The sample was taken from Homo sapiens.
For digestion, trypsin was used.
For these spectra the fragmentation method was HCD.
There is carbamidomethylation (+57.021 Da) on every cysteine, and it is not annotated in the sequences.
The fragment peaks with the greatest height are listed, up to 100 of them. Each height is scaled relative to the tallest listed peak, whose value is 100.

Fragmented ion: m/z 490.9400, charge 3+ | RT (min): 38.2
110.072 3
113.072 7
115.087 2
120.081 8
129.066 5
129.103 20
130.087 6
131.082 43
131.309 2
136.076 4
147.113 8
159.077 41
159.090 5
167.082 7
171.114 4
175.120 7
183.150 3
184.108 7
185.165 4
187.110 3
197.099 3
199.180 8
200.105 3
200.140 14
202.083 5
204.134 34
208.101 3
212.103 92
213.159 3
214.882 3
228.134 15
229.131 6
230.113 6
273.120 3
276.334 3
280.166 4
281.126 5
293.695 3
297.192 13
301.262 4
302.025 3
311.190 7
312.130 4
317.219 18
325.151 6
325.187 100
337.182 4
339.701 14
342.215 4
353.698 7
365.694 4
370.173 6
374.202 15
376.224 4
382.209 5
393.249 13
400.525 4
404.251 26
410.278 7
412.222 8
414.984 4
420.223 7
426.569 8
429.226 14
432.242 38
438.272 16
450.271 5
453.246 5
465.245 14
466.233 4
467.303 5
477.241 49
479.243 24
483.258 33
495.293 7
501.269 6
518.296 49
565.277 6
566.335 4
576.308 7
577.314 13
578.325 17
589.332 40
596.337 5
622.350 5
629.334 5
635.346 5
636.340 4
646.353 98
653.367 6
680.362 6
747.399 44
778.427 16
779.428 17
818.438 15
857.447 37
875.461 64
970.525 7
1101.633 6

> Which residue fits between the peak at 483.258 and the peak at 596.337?
A difference of 113.079 is observed; it matches leucine or isoleucine (L/I), residue mass 113.084.

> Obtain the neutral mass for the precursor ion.
Taking the proton mass 1.00728 off the m/z and then multiplying by 3 gives 1469.798 Da.

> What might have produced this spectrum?
ASPNLIGATGANSLGK, 0.90

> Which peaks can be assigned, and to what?
int(GA)	129.066
y1-H2O	129.103
y1-NH3	130.087
a2	131.082
y1	147.113
b2	159.077
int(IG)	171.114
int(PN-CO)	184.108
y2-NH3	187.110
int(NS)	202.083
y2	204.134
int(PN)	212.103
a3	228.134
int(GAT)	230.113
int(ANS)	273.120
y3	317.219
int(PNL)	325.187
y8-NH3²⁺	365.694
b4	370.173
y8²⁺	374.202
y4	404.251
int(SPNL)	412.222
y10-H2O²⁺	429.226
int(PNLI)	438.272
b5-H2O	465.245
b5-NH3	466.233
b5	483.258
int(PNLIG)	495.293
y5-NH3	501.269
y5	518.296
y6	589.332
b6	596.337
b7-H2O	635.346
b7-NH3	636.340
y7	646.353
b7	653.367
y8	747.399
y9	818.438
y10-H2O	857.447
y10	875.461
y11-H2O	970.525
y12	1101.633

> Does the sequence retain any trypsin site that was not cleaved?
No missed cleavages.